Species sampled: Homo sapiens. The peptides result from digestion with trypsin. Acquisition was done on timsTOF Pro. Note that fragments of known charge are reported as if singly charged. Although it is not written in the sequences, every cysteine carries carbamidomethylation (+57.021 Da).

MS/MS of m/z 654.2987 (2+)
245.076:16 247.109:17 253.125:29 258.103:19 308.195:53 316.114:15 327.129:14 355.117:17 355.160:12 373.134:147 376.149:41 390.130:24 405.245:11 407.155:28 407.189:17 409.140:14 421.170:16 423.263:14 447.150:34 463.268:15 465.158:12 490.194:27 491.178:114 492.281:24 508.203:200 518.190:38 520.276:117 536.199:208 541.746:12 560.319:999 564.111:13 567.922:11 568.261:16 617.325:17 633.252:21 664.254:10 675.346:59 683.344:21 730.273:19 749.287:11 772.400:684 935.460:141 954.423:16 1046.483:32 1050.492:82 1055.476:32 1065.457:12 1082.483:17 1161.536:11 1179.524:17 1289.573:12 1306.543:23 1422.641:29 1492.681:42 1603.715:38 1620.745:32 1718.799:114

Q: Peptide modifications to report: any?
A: No, there is none to report.

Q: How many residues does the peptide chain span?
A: Peptide length = 12 residues.

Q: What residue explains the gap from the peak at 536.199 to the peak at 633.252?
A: They sit 97.053 apart, and that matches proline (P) (residue mass 97.053).

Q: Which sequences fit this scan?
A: GAEDYPDPPIPH - almost certain, 99%

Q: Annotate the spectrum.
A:
- internal ED, 245.076
- y2, 253.125
- internal PPI, 308.195
- internal AED, 316.114
- b4, 373.134
- internal DYP, 376.149
- y4, 463.268
- internal DYPD, 491.178
- a5, 508.203
- b5-H2O, 518.190
- internal PDPPI, 520.276
- b5, 536.199
- y5, 560.319
- internal PDPPIP, 617.325
- b6, 633.252
- y6, 675.346
- b7-H2O, 730.273
- y7, 772.400
- y8, 935.460
- y9, 1050.492
- b10, 1055.476
- y10-H2O, 1161.536
- y10, 1179.524

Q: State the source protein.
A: Sorbin and SH3 domain-containing protein 2 (SORBS2, O94875), residues 1003 to 1014.